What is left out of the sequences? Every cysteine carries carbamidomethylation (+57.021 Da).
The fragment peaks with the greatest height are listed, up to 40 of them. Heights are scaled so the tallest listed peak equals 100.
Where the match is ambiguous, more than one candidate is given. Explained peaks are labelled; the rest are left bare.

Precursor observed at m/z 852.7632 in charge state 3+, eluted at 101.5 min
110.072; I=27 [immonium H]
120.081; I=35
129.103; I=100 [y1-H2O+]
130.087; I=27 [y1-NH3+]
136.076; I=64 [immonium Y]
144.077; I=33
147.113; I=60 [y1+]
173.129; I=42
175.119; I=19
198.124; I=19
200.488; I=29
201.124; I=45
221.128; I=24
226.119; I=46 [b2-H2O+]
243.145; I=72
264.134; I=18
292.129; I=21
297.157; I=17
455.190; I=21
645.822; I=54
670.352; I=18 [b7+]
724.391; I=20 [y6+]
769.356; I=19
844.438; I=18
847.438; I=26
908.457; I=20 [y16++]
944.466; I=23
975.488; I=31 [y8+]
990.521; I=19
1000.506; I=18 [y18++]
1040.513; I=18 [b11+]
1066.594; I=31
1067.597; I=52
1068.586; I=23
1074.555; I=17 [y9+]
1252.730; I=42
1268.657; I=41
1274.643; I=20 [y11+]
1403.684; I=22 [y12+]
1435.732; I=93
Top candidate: DKGNAALAANNLEEAVNHYTEAIK
Est. probability: 90%
Other possibilities: nothing close
Formula: C109H174N32O39
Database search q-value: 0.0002
Taxon: Tenebrio molitor
Measured neutral mass: 2555.268 Da
Order not shown by the fragments: D1-A6, A9-N11, E14-A15, N17-H18, Y19-I23

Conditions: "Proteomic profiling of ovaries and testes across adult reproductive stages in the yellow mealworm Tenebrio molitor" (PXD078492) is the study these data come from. The sample was prepared from Tenebrio molitor. The study profiles the proteomes of adult yellow mealworm gonads to follow reproductive ageing. Ovaries and testes were taken from one eclosion cohort at 1, 20 and 50 days after eclosion: newly emerged adults, peak oviposition and post-peak. Recorded for this sample: material: ovary; time: 1 days post-eclosion. Peptides were produced with trypsin as the protease. Spectra were acquired by HCD fragmentation; the instrument was Q Exactive HF.